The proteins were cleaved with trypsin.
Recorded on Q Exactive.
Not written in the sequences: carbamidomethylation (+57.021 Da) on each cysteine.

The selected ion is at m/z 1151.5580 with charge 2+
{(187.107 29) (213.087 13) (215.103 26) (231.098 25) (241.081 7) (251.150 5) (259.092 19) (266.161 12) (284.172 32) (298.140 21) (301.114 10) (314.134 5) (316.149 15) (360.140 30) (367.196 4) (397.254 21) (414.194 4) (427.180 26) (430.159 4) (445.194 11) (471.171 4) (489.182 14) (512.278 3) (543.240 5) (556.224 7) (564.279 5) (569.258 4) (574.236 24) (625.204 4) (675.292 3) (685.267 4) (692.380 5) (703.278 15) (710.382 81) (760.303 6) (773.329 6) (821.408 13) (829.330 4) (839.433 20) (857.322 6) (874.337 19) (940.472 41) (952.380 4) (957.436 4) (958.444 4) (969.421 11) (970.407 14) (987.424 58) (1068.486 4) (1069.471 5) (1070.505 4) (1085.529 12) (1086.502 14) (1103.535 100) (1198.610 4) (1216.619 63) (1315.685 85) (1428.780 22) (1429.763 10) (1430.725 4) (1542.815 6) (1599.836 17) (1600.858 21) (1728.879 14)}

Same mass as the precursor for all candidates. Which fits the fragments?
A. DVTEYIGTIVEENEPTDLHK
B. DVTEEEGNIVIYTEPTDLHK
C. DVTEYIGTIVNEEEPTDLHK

B = DVTEEEGNIVIYTEPTDLHK. Number of matched b and y ions: 8 for A, 22 for B and 8 for C.

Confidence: secure
Explained peaks: a2 187.11 | int(TE-H2O) 213.09 | b2 215.10 | int(TE) 231.10 | int(EE-H2O) 241.08 | int(LH) 251.15 | int(EE) 259.09 | y2-H2O 266.16 | y2 284.17 | b3-H2O 298.14 | int(EGN) 301.11 | int(PTD) 314.13 | b3 316.15 | int(TEE) 360.14 | y3 397.25 | b4-H2O 427.18 | int(EEGN) 430.16 | b4 445.19 | int(TEEE) 489.18 | y4 512.28 | b5-H2O 556.22 | int(PTDLH) 564.28 | b5 574.24 | b6-H2O 685.27 | b6 703.28 | y6 710.38 | b7 760.30 | y7-H2O 821.41 | y7 839.43 | b8-NH3 857.32 | b8 874.34 | y8 940.47 | b9-H2O 969.42 | b9-NH3 970.41 | b9 987.42 | b10-H2O 1068.49 | b10-NH3 1069.47 | y9-H2O 1085.53 | b10 1086.50 | y9 1103.54 | y10-H2O 1198.61 | y10 1216.62 | y11 1315.69 | y12 1428.78 | y13 1542.82 | y14 1599.84 | y15 1728.88